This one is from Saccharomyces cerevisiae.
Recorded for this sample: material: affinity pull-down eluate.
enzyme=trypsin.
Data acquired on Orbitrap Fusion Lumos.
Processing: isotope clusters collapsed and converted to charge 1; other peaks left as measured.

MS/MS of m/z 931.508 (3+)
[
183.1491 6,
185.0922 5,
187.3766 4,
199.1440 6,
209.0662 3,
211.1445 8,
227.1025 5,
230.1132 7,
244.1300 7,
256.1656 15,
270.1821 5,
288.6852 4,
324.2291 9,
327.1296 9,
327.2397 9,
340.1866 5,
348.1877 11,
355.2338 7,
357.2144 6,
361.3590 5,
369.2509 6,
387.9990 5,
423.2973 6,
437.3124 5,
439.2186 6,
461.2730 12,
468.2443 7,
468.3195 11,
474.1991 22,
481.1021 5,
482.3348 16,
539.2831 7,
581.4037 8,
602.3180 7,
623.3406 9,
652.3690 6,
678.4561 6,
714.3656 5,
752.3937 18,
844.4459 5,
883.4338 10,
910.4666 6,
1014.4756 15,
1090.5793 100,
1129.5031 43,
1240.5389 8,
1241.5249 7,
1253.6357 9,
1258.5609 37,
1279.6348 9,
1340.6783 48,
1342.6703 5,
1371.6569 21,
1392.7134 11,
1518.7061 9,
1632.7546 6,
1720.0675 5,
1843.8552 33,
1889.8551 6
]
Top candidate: VVGVILPILYDNGVSYPEIQALYEK
Posterior probability: 90%
Other contenders: none in contention
Mods: none
Chemical formula: C132H206N28O38
Calculated monoisotopic mass: 2791.5048 Da
Share of listed intensity explained: 44%
Bonds covered: 11 of 24
Species: Saccharomyces cerevisiae
Stretches of unproven order: I8-V14, P17-Q20, A21-L22, Y23-K25
Peak labels: 199.1440 is b2, 244.1300 is internal-GVS, 256.1656 is b3, 270.1821 is internal-GVI, 324.2291 is internal-ILP, 327.2397 is a4, 340.1866 is internal-PEI, 355.2338 is b4, 369.2509 is internal-VGVI, 423.2973 is internal-VILP, 437.3124 is internal-ILPI, 439.2186 is y3, 468.2443 is internal-PEIQ, 468.3195 is b5, 539.2831 is internal-PEIQA, 581.4037 is b6, 602.3180 is internal-PILYD, 623.3406 is y5, 652.3690 is internal-PEIQAL, 678.4561 is b7, 1090.5793 is y9, 1253.6357 is y10, 1340.6783 is y11